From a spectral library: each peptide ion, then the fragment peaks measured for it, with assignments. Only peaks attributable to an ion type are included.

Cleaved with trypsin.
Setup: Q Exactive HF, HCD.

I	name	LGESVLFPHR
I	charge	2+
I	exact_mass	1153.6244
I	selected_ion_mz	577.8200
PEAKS
120.0807(10000) <F immonium>
143.1178(1291) <a2+>
158.0917(1523) <y1-NH3+>
171.1127(2488) <b2+>
175.1190(9443) <y1+>
300.1556(1698) <b3+>
409.2310(4957) <y3+>
556.3018(5162) <y4+>
669.3853(6571) <y5+>
768.4501(2372) <y6+>
855.4847(3332) <y7+>
1041.5420(1788) <y9+>
$$$$
Confidence: secure